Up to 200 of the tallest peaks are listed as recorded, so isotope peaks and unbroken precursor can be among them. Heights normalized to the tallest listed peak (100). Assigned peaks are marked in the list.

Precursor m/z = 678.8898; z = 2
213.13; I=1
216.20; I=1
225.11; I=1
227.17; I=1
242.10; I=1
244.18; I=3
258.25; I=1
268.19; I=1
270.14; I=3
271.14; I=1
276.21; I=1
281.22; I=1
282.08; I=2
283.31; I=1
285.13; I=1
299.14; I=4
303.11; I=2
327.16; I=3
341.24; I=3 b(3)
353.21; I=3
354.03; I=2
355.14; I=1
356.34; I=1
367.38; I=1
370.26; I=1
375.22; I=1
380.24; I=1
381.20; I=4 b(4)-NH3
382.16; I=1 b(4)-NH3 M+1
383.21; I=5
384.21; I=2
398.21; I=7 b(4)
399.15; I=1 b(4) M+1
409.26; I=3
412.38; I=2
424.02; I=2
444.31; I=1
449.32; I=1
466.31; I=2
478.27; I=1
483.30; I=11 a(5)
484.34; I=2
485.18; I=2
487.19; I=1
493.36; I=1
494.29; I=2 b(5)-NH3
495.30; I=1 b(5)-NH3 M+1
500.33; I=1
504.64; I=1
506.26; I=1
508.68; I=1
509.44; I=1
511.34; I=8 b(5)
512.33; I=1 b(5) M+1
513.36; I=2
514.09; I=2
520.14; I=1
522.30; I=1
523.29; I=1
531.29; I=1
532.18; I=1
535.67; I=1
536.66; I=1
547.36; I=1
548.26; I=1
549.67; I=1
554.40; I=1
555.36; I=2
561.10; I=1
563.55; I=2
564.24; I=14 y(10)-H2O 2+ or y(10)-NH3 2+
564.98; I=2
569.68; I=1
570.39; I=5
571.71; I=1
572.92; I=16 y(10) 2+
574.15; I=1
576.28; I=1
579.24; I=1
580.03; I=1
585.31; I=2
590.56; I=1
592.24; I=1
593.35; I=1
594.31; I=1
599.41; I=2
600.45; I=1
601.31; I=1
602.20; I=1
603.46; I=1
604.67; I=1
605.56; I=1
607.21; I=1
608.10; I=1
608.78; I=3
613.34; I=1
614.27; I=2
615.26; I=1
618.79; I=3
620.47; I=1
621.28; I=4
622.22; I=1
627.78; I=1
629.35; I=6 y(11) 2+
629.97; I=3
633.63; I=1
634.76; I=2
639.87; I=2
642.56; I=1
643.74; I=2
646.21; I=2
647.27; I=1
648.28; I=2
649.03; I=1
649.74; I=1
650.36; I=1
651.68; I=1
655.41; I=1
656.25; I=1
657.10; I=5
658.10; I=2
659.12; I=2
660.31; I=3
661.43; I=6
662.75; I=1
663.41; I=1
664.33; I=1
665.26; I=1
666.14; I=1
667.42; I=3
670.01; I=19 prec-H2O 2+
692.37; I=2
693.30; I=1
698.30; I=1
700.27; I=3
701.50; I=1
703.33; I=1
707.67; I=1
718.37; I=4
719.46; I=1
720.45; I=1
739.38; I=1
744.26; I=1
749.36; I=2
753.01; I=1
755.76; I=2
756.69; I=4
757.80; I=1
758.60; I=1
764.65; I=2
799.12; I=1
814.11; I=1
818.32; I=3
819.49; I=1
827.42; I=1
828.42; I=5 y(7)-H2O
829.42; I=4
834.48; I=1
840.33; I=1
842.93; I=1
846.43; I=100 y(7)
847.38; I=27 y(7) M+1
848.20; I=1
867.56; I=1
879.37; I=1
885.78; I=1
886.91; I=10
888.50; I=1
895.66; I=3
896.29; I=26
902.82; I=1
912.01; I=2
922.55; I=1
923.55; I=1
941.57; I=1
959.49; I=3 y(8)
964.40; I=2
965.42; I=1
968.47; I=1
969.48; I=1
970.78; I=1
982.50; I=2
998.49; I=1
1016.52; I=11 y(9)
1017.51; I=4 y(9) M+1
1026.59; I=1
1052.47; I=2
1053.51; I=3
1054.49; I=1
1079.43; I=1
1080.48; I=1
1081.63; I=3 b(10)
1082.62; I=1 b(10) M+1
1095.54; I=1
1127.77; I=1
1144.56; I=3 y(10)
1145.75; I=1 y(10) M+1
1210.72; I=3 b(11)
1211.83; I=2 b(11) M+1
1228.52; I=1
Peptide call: VLQGIPMSRVEK (0.99)
Modifications: none; Theoretical neutral mass: 1355.7595 Da; Mass error: +4.1 ppm; Share of listed intensity explained: 48%; Bonds covered: 7 of 11; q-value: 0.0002; Observed mass: 1355.765 Da; Stretches of unproven order: P6-V10

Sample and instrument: The material is from Acidithiobacillus caldus. Conditions of this sample: strain: DSM 8584; genome: GCF_000175575.2; setting: axenic continuous culture, 38 °C; medium: Mackintosh basal salt medium with 5 mM potassium tetrathionate, pH 2.0. Digestion: trypsin. Mass spectrometer: LTQ Orbitrap Elite. Fragmentation method: CID. The fragment scans are low resolution (about ±0.5 m/z).